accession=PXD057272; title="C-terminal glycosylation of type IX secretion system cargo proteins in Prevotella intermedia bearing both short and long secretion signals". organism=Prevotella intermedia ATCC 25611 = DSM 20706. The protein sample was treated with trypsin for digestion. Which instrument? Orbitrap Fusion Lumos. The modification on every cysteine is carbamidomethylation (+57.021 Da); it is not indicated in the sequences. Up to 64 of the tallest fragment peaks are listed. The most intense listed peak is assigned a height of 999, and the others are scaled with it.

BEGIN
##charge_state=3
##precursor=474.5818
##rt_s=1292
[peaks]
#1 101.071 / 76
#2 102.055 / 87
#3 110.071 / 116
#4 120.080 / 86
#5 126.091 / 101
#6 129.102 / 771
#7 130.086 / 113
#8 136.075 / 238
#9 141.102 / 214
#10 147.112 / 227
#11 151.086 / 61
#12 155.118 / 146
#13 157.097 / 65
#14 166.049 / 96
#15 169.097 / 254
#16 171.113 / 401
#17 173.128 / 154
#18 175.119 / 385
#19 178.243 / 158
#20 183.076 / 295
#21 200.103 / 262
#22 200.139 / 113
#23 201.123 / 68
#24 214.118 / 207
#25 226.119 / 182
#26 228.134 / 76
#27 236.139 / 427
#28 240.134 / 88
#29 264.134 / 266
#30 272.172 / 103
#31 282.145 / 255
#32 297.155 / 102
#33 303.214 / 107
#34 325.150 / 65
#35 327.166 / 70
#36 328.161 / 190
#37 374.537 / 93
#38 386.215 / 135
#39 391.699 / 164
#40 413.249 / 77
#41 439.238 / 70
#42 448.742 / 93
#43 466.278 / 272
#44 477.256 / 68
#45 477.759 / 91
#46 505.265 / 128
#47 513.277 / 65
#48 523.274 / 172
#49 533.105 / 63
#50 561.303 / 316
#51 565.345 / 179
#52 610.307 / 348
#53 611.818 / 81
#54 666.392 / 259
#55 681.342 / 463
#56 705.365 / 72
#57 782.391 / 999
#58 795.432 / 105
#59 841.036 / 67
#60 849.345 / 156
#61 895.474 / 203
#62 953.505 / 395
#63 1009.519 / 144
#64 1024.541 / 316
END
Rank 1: AQGGVNITASHNPR [confident, 99%]
Mods: none; Formula: C58H96N22O20; Calculated mass: 1420.7171 Da; Matched intensity: 37%; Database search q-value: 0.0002; Precursor neutral mass: 1420.724 Da
What each peak is: 175.119 (y1), 272.172 (y2), 386.215 (y3), 523.274 (y4), 610.307 (y5), 681.342 (y6), 782.391 (y7), 391.699 (y7(2+)), 895.474 (y8), 1009.519 (y9), 505.265 (y9(2+)), 611.818 (y12(2+)), 200.103 (b2), 439.238 (y8-18(2+)), 183.076 (b2-17), 214.118 (GGV internal), 328.161 (GGVN internal), 101.071 (imm(Q)), 110.071 (imm(H))